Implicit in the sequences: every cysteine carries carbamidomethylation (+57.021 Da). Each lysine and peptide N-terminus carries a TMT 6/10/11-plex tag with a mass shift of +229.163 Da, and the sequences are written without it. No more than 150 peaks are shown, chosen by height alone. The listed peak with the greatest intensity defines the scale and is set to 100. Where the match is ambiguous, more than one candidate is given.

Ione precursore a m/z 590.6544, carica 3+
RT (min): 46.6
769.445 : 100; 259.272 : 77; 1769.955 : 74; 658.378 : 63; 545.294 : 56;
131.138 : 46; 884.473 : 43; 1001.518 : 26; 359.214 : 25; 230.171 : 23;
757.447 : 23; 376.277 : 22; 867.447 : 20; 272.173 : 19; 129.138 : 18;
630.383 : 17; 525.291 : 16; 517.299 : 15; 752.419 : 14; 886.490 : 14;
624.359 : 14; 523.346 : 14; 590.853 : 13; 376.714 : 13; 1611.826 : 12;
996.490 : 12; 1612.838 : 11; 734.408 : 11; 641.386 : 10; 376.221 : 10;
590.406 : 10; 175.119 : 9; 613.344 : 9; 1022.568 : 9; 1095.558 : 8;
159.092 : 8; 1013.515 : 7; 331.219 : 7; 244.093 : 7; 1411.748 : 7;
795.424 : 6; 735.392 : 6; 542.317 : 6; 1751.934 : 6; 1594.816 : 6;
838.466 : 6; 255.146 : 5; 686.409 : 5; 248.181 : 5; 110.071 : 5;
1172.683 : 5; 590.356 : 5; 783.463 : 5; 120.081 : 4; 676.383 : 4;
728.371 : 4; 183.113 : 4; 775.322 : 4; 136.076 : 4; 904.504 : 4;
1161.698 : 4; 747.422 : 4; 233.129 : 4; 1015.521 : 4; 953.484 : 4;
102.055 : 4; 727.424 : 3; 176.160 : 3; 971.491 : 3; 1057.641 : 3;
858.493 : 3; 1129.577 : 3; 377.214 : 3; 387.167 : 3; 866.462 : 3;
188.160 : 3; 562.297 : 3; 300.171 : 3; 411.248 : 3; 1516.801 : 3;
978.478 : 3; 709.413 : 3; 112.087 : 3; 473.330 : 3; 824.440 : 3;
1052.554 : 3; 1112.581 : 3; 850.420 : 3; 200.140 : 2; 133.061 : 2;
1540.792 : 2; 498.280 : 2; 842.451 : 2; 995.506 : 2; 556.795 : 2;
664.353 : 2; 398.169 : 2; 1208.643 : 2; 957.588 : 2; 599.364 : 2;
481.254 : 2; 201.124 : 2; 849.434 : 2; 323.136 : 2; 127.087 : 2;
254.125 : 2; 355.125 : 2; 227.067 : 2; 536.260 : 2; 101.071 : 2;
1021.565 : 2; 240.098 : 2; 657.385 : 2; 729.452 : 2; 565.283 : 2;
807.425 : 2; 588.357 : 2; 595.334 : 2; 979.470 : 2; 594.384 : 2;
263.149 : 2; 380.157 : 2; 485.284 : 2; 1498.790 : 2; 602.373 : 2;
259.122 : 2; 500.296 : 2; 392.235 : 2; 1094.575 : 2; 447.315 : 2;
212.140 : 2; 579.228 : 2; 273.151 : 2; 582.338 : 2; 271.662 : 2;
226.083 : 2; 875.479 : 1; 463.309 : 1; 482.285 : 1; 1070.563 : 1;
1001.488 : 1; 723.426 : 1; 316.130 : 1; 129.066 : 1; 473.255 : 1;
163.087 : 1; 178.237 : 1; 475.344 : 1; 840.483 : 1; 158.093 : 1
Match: EWIVEN(deam)QVNRPR [99%]
Modifications: deamidation on N6; Chemical formula: C75[13C]4H125N22[15N]O23; Precursor mass error: -0.5 ppm; Bond coverage: 10 of 11; Order not fixed by the main ion series: N9-R10
Ions assigned:
- 101.071: immonium Q
- 102.055: immonium E
- 112.087: immonium R-NH3
- 129.138: reporter ion
- 131.138: reporter ion
- 158.093: y1-NH3
- 159.092: immonium W
- 175.119: y1
- 230.171: whole tag
- 244.093: internal N(deam)Q
- 255.146: y2-NH3
- 263.149: y4-NH3 2+
- 271.662: y4 2+
- 272.173: y2
- 300.171: internal WI
- 331.219: a1
- 359.214: b1
- 376.714: y6-NH3 2+
- 377.214: y6-NH3 2+ isotope
- 411.248: y3-NH3
- 498.280: internal QVNR
- 517.299: a2
- 525.291: y4-NH3
- 542.317: y4
- 545.294: b2
- 556.795: y9 2+
- 613.344: y10 2+
- 624.359: y5-NH3
- 630.383: a3
- 641.386: y5
- 658.378: b3
- 729.452: a4
- 752.419: y6-NH3
- 757.447: b4
- 769.445: y6
- 858.493: a5
- 867.447: y7-NH3
- 884.473: y7
- 886.490: b5
- 995.506: y8-H2O
- 996.490: y8-NH3
- 1001.518: b6
- 1013.515: y8
- 1094.575: y9-H2O
- 1095.558: y9-NH3
- 1112.581: y9
- 1129.577: b7
- 1208.643: y10-NH3
- 1411.748: y11
- 1498.790: b10
- 1769.955: precursor

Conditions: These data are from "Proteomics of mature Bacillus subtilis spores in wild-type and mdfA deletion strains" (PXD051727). The sample was prepared from Bacillus subtilis PY79. Sample details: strain: PY79; material: mature spores; extract: high pH reversed-phase peptide fraction; fraction: 3. The digesting enzyme was trypsin. The peptides were measured on Orbitrap Fusion.